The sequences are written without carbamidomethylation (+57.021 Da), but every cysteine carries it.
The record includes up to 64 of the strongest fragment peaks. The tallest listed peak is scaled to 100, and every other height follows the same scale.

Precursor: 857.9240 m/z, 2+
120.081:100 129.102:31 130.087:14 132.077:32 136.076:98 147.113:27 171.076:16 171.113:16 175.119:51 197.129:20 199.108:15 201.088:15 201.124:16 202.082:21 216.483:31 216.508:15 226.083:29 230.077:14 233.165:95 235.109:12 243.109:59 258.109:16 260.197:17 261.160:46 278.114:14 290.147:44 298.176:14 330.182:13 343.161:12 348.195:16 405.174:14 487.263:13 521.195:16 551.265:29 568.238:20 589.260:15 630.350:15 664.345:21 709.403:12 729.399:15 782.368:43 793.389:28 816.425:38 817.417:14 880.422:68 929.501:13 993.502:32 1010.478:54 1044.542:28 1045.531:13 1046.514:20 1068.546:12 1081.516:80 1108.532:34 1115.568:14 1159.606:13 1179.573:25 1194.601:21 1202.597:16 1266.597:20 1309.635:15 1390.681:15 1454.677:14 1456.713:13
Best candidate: LFSTSADLSELSAM(ox)AR (99%)
Precursor mass error: +5.3 ppm | Share of listed intensity explained: 41% | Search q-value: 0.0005 | Observed mass: 1713.833 Da
Explained peaks: 175.119 (y1), 551.265 (y5), 664.345 (y6), 793.389 (y7), 880.422 (y8), 993.502 (y9), 1108.532 (y10), 1179.573 (y11), 1266.597 (y12), 1454.677 (y14), 261.160 (b2), 348.195 (b3), 487.263 (y5-CH4SO), 816.425 (y8-CH4SO), 929.501 (y9-CH4SO), 1115.568 (y11-CH4SO), 1202.597 (y12-CH4SO), 1390.681 (y14-CH4SO), 330.182 (b3-H2O), 817.417 (b8-H2O), 233.165 (a2), 120.081 (immonium F)

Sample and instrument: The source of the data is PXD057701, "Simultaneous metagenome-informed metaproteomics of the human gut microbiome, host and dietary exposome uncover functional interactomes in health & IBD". Species in the dataset: Homo sapiens and Mus musculus. Digestion protease: trypsin. Fragmentation method: HCD.